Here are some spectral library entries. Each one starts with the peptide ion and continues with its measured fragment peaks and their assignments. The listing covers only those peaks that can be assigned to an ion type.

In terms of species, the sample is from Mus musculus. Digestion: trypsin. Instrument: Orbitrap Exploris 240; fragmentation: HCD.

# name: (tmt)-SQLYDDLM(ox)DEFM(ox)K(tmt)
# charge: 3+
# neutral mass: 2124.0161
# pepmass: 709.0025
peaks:
120.079 = 19 = immonium F
136.074 = 33 = immonium Y
230.166 = 30 = intact tag
231.057 = 3 = int DD
245.073 = 4 = int DE
263.065 = 11 = int M(ox)D
279.093 = 5 = int YD
317.197 = 8 = b1
376.148 = 4 = int DLM(ox)
376.270 = 39 = y1
392.106 = 3 = int M(ox)DE
394.118 = 6 = int YDD
417.258 = 5 = a2
445.254 = 31 = b2
459.306 = 31 = y2-CH4SO
523.303 = 21 = y2
530.341 = 12 = a3
541.309 = 3 = b3-NH3
558.336 = 54 = b3
606.372 = 34 = y3-CH4SO
670.369 = 14 = y3
693.403 = 4 = a4
721.396 = 20 = b4
735.411 = 11 = y4-CH4SO
781.397 = 3 = y4-H2O
799.406 = 3 = y4
836.421 = 24 = b5
850.437 = 17 = y5-CH4SO
914.433 = 4 = y5
951.446 = 100 = b6
997.466 = 3 = y6-CH4SO
1036.534 = 5 = a7
1064.529 = 14 = b7
ID confidence: 0.99

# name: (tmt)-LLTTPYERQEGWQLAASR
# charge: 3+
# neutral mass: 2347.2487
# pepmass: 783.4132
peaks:
112.085 = 15 = immonium R-NH3
158.090 = 22 = y1-NH3
159.089 = 32 = immonium W
175.116 = 69 = y1
230.167 = 100 = intact tag
245.121 = 21 = y2-NH3
315.254 = 33 = a1
316.156 = 13 = y3-NH3
333.183 = 12 = y3
343.249 = 58 = b1
390.160 = 11 = int PYE
404.219 = 19 = y4
456.332 = 32 = b2
517.301 = 25 = y5
539.367 = 14 = b3-H2O
557.377 = 37 = b3
602.340 = 10 = b8^2
640.413 = 30 = b4-H2O
645.358 = 20 = y6
651.329 = 23 = y11^2
658.423 = 85 = b4
730.888 = 14 = b10^2
759.399 = 16 = b11^2
777.741 = 24 = prec-NH3^3
831.435 = 13 = y7
845.905 = 28 = y14^2
852.440 = 23 = b12^2
888.454 = 66 = y8
916.466 = 38 = b13^2
916.967 = 51 = b13^2 M+1
918.532 = 15 = b6
946.949 = 20 = y16^2
973.010 = 16 = b14^2
1003.492 = 35 = y17^2
1008.526 = 11 = b15^2
1009.029 = 17 = b15^2 M+1
1017.494 = 35 = y9
1047.573 = 16 = b7
1128.531 = 12 = y10-NH3
1145.552 = 36 = y10
1186.647 = 10 = b8-NH3
1284.622 = 13 = y11-NH3
1673.774 = 20 = y14-NH3
ID confidence: 0.99